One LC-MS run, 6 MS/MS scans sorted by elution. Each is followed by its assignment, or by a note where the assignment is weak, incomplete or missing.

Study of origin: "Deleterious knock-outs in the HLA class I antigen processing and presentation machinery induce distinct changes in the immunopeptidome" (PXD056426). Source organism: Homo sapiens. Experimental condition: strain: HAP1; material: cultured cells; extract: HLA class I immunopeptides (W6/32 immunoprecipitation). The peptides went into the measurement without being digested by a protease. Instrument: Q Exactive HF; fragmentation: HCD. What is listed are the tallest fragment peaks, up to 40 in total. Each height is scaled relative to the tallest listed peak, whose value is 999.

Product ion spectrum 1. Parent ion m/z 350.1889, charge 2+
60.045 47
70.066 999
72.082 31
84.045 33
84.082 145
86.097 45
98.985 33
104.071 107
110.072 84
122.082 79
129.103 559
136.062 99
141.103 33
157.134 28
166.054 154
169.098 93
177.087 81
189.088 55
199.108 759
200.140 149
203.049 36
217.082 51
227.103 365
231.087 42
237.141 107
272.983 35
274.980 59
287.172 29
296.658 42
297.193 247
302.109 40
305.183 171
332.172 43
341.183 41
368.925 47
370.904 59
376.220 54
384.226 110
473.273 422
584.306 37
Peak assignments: none made
Leading candidate: unidentified
Precursor neutral mass: 698.363 Da

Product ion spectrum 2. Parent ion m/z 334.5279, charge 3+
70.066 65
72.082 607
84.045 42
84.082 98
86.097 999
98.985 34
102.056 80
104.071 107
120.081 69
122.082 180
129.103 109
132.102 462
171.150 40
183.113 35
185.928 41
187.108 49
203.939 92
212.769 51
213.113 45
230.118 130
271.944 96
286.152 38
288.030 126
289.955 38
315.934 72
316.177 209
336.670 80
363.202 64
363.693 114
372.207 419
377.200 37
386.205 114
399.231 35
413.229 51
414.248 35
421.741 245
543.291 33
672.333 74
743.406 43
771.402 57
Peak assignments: 132.102 y(1) +L, 286.152 b(2) +RE, 414.248 b(3) +K, 543.291 b(4) +E, 672.333 b(5) +E, 336.670 b(5) 2+, 771.402 b(6) +V, 386.205 b(6) 2+, 377.200 b(6)-H2O 2+, 743.406 a(6), 72.082 immonium V, 84.045 immonium E-H2O, 84.082 immonium K-NH3, 86.097 immonium L/I, 102.056 immonium E
Leading candidate: REKEEVVL
P(correct): 95%
Next best: none
Intensity explained: 53% | Species: Homo sapiens | Precursor neutral mass: 1000.562 Da

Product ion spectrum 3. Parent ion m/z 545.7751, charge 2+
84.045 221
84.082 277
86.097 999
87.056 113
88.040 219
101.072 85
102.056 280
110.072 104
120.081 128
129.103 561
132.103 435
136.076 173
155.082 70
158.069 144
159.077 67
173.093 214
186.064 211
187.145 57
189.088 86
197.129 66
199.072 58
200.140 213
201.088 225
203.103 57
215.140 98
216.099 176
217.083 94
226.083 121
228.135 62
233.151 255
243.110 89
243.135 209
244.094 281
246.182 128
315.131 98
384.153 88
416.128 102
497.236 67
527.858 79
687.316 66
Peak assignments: none made
Leading candidate: no confident match
Precursor neutral mass: 1089.536 Da

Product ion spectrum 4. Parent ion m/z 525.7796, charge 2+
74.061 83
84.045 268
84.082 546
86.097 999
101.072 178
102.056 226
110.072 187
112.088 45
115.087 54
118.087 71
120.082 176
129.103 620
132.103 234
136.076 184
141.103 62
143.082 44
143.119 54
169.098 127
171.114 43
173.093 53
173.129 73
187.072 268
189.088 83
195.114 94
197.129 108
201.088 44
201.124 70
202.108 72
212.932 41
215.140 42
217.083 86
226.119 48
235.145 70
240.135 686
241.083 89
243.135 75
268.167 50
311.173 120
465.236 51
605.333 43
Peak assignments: 605.333 b(5), 187.072 y(2)-H2O, 84.045 immonium E-H2O, 84.082 immonium K-NH3, 86.097 immonium L/I, 101.072 immonium Q, 102.056 immonium E, 120.082 immonium F
Leading candidate: KLFESIQEG
P(correct): 30%
Next best: none
Precursor neutral mass: 1049.545 Da

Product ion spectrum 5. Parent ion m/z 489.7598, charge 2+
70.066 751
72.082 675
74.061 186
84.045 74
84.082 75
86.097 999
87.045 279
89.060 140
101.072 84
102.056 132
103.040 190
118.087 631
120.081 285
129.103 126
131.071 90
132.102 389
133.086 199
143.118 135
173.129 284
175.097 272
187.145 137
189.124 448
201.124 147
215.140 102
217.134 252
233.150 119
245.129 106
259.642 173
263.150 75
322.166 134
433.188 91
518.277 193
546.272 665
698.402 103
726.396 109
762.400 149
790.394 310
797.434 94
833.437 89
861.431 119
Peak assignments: 118.087 y(1) +V, 189.124 y(2) +A, 433.188 b(3) +REM(+15.99), 546.272 b(4) +I, 322.166 b(5) 2+ +P, 790.394 b(6) +F, 861.431 b(7) +A, 726.396 b(6)-CH4SO, 797.434 b(7)-CH4SO, 518.277 a(4), 762.400 a(6), 833.437 a(7), 217.134 internal PF-CO, 245.129 internal PF, 70.066 immonium P, 72.082 immonium V, 84.045 immonium E-H2O, 86.097 immonium L/I, 102.056 immonium E, 120.081 immonium F
Leading candidate: REM(+15.99)IPFAV
P(correct): 90%
Next best: none
Intensity explained: 66% | Species: Homo sapiens | Precursor neutral mass: 977.505 Da

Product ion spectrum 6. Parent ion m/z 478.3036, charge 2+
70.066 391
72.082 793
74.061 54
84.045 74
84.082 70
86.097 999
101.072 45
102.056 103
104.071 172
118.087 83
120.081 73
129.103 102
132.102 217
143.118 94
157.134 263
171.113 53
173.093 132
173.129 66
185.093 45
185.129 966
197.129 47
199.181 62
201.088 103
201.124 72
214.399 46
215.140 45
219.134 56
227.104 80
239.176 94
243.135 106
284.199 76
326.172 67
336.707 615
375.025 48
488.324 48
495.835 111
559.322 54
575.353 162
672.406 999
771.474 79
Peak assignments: 132.102 y(1) +L, 219.134 y(2) +S, 488.324 y(4) +IR, 575.353 y(5) +S, 672.406 y(6) +P, 336.707 y(6) 2+, 771.474 y(7) +V, 185.129 b(2) +LA, 284.199 b(3) +V, 201.124 y(2)-H2O, 157.134 a(2), 143.118 internal AV-CO, 171.113 internal AV, 185.093 internal PS, 197.129 internal VP, 70.066 immonium P, 72.082 immonium V, 86.097 immonium L/I
Leading candidate: LAVPSIRSL
P(correct): 95%
Next best: none
Intensity explained: 77% | Species: Homo sapiens | Precursor neutral mass: 954.593 Da